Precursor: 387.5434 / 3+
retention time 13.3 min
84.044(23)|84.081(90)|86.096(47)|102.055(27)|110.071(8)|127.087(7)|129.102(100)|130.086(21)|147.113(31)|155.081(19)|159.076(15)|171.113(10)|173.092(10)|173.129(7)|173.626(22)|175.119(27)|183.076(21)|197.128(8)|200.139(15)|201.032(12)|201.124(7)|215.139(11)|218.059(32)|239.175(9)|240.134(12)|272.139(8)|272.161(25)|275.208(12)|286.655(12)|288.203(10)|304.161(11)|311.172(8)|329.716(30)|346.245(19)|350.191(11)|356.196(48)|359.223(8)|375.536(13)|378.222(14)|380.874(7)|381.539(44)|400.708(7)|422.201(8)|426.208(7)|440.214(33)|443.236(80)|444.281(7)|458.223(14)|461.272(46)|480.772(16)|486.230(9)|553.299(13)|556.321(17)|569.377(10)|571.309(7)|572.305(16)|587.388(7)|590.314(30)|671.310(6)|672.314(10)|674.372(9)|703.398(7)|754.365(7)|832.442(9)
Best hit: [Acetyl]-SAKEIEDAKK
Confidence: good
Formula: C49H85N13O19; Explained intensity: 54%; Bond coverage: 8 of 9; From protein: Mitotic chromosome and X-chromosome-associated protein mix-1 (mix-1, Q09591); Position in protein: 250-259; Neutral mass: 1159.608 Da; Stretches of unproven order: S1-A2
Peak annotations:
* 129.102 = y1-H2O
* 84.081 = imm K-NH3
* 86.096 = imm L/I
* 461.272 = y4
* 381.539 = precursor-H2O(3+)
* 440.214 = b4-H2O
* 147.113 = y1
* 590.314 = y5
* 102.055 = a1
* 84.044 = imm E-H2O
* 173.626 = y3(2+)
* 130.086 = y1-NH3
* 183.076 = b2-H2O
* 346.245 = y3
* 572.305 = y5-H2O
* 480.772 = y8(2+)
* 458.223 = b4
* 553.299 = b5-H2O
* 286.655 = y5-H2O(2+)
* 275.208 = y2
* 173.092 = a2
* 832.442 = y7
* 311.172 = b3-H2O
* 703.398 = y6
* 571.309 = b5

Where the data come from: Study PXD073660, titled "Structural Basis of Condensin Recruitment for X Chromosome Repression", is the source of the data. The sample originates from Caenorhabditis elegans. Conditions of this sample: treatment: BS3 cross-linking; dose: 0.5 mM BS3; extract: in-gel trypsin digest of cross-linked bands. Digestion was done with trypsin. Data were collected on Orbitrap Ascend.